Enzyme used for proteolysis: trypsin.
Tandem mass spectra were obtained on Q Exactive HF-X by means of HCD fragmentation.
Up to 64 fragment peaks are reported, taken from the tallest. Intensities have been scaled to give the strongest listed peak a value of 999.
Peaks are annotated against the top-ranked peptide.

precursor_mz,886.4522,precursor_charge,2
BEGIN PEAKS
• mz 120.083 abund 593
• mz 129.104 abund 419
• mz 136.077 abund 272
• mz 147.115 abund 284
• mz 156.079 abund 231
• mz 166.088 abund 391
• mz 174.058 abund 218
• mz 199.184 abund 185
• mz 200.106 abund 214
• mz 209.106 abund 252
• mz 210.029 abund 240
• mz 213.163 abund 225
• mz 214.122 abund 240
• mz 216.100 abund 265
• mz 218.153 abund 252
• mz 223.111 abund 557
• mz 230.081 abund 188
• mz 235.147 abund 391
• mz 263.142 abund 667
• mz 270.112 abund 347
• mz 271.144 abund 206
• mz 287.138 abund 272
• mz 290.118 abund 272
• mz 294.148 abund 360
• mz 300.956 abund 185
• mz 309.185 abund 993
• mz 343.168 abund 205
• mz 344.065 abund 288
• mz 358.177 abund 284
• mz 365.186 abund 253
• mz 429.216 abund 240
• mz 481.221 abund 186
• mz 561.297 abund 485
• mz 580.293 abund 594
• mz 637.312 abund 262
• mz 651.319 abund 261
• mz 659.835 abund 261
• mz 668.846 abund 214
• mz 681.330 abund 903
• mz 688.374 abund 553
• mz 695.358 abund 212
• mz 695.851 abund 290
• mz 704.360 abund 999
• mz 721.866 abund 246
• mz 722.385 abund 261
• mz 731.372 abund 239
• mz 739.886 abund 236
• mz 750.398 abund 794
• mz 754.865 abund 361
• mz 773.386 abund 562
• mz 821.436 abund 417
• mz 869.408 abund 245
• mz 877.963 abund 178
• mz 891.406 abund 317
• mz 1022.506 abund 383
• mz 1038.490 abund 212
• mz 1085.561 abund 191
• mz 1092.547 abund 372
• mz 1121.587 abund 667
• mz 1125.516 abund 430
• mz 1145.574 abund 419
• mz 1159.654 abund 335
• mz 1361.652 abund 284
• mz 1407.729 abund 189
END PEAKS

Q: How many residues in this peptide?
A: Number of residues: 19.

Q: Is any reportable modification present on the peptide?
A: None to report.

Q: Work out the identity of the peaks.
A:
* 704.360 = b15(2+)
* 750.398 = b8
* 1121.587 = b12
* 580.293 = b6
* 120.083 = Imm-F
* 223.111 = y2
* 561.297 = b12(2+)
* 821.436 = b9
* 166.088 = y1
* 1022.506 = b11
* 294.148 = y3
* 695.851 = b15-17(2+)
* 358.177 = SNVG internal
* 287.138 = SQA internal
* 637.312 = b7
* 651.319 = y7
* 659.835 = b14-18(2+)
* 365.186 = y4
* 209.106 = b2
* 429.216 = NVSQ internal
* 214.122 = AAA internal
* 731.372 = b16-17(2+)
* 739.886 = b16(2+)
* 200.106 = AAG internal
* 668.846 = b14(2+)
* 695.358 = b15-18(2+)
* 271.144 = NVG internal
* 1407.729 = b15
* 481.221 = b5

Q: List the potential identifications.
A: AHASNVGIASNVSQAAAGF [99%]

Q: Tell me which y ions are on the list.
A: y1, y2, y3, y4 and y7.

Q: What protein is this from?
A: Phosphoglycerate kinase (pgk, A0AB35G0F9, Leuconostoc gelidum), residues 162 to 180.

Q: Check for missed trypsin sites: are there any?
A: No site was missed.

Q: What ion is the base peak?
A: At m/z 704.360: b15(2+), corresponding to the first 15 residues (AHASNVGIASNVSQA), charge 2+.